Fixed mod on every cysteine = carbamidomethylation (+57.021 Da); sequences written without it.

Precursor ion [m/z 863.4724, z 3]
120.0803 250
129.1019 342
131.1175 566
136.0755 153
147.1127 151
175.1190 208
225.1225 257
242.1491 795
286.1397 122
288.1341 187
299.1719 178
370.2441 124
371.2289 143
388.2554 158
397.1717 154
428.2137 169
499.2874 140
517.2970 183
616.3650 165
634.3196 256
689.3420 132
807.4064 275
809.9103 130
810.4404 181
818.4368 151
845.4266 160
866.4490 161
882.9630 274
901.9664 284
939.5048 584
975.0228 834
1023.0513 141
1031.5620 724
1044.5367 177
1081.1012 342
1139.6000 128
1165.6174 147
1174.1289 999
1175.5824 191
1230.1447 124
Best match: LQGEVLALEEERAQVLGHVEQLK 0.99
Modifications: none | Elemental formula: C113H190N32O37 | Calculated monoisotopic mass: 2587.3970 Da | Precursor error: -0.6 ppm | Matched intensity: 67% | Cleavages seen: 13 of 22 | Precursor neutral mass: 2587.395 Da | Order not fixed by the main ion series: L1-Q2, E10-L16, G17-H18, Q21-L22
Peaks accounted for:
y(21)++ 1174.1289
y(17)++ 975.0228
b(2) 242.1491
y(18)++ 1031.5620
y(16)++ 939.5048
y(1)-H2O 129.1019
y(19)++ 1081.1012
y(15)++ 882.9630
b(2)-NH3 225.1225
y(4) 517.2970
y(7) 810.4404
b(3) 299.1719
b(4) 428.2137
y(5) 616.3650
y(3) 388.2554
y(14)++ 818.4368
y(1) 147.1127
y(21)-NH3++ 1165.6174
y(3)-NH3 371.2289
y(18)-NH3++ 1023.0513
y(4)-H2O 499.2874
y(3)-H2O 370.2441
int(GEV) 286.1397

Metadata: The origin of the sample is Homo sapiens. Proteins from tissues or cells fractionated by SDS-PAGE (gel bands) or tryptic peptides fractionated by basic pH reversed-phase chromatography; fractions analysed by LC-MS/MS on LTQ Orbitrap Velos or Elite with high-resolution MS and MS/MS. Protease: trypsin. Spectra were acquired by HCD fragmentation.